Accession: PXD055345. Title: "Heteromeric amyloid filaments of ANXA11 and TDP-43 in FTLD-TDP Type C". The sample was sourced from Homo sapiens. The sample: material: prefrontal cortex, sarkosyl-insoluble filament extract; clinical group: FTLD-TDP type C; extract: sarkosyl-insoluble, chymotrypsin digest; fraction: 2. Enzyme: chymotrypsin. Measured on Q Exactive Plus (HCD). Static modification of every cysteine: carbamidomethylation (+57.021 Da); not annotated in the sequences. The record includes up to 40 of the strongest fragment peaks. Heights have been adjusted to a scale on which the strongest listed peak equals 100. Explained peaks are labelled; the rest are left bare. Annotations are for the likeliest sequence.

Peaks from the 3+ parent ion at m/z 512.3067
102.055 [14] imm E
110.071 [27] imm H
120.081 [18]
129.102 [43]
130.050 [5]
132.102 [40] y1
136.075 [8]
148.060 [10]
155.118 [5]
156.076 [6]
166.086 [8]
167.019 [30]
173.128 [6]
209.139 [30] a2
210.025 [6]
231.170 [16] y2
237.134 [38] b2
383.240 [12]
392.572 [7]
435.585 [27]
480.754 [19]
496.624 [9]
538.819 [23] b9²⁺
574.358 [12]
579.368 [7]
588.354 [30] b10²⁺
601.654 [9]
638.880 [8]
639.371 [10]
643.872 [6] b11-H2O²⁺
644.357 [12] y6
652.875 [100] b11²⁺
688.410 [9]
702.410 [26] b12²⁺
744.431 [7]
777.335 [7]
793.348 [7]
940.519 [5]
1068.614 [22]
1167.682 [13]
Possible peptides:
* HVKKIREGQVEVL, very strong
Chemical formula: C68H119N21O19
Calculated monoisotopic mass: 1533.8991 Da
Precursor mass error: -0.5 ppm
Explained intensity: 52%
From protein: Caveolae-associated protein 1 (CAVIN1, Q6NZI2)
Species: Homo sapiens